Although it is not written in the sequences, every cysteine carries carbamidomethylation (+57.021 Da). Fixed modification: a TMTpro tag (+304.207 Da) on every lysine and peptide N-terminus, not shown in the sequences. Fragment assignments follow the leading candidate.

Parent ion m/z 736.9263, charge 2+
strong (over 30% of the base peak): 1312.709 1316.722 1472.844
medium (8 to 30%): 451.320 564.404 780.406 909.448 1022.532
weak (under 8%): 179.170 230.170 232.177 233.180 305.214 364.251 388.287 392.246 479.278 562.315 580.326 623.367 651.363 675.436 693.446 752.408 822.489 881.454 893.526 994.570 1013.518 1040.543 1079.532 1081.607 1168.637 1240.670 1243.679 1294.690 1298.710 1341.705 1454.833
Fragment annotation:
451.32 → y1
564.40 → y2
693.45 → y3
822.49 → y4
893.53 → y5
994.57 → y6
1081.61 → y7
392.25 → b1
479.28 → b2
580.33 → b3
651.36 → b4
780.41 → b5
909.45 → b6
1022.53 → b7
675.44 → y3-H2O
562.32 → b3-H2O
364.25 → a1
623.37 → a4
752.41 → a5
881.45 → a6
1472.84 → precursor
305.21 → cleaved tag
First choice: SSTAEEIK (prob. 99%)
Mods: only the fixed ones | Elemental formula: C51[13C]14H111N11[15N]4O22 | Monoisotopic mass: 1471.8379 Da | Intensity explained: 59% | Bonds covered: 7 of 7 | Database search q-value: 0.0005 | Protein: Cofilin-2 (CFL2, A0A9F2WB31) | Location: 6-13 | Organism: Python bivittatus | Residues the ladder does not order: none

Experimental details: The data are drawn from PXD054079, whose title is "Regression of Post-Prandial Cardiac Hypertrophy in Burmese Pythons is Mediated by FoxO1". Material from Python bivittatus was analysed. Recorded for this sample: material: heart ventricle tissue; mixed: pooled feeding timepoints (TMT multiplex). Protease: trypsin. Spectra from Q Exactive HF-X. Processing: isotope clusters collapsed and converted to charge 1; other peaks left as measured.